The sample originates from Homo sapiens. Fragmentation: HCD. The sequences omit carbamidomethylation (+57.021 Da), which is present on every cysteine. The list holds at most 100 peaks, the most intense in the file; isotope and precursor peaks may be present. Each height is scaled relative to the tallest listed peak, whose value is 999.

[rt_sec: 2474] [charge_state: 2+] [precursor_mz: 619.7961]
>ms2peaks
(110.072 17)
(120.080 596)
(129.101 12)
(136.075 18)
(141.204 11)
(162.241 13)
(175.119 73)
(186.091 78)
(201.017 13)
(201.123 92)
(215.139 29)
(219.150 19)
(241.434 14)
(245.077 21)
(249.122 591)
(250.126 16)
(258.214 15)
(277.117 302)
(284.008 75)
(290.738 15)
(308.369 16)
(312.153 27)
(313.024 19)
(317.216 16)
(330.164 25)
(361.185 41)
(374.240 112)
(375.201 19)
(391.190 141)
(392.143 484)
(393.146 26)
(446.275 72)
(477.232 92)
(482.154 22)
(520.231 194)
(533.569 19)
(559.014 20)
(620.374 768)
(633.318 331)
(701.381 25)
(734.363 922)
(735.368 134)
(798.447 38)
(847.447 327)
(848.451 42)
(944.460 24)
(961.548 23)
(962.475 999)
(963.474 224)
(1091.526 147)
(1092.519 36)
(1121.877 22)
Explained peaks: 120.080 -> imm. F, 175.119 -> y1, 215.139 -> int. IT, 245.077 -> int. ED, 249.122 -> a2, 250.126 -> a2 13C, 277.117 -> b2, 312.153 -> int. DIT-H2O, 330.164 -> int. DIT, 391.190 -> y3, 392.143 -> b3, 393.146 -> b3 13C, 520.231 -> y4, 633.318 -> y5, 734.363 -> y6, 735.368 -> y6 13C, 847.447 -> y7, 848.451 -> y7 13C, 944.460 -> y8-H2O, 962.475 -> y8, 963.474 -> y8 13C, 1091.526 -> y9, 1092.519 -> y9 13C
First choice: FEDITLESER
Chance of being right: 99%
Formula: C53H83N13O21
Intensity explained: 77%
Backbone bonds with an ion: 8 of 9
Protein: Pre-mRNA-processing factor 40 homolog A (PRPF40A, O75400)
Residues: 780-789
Protein's organism: Homo sapiens
Measured neutral mass: 1237.578 Da
Order not fixed by the main ion series: S8-E9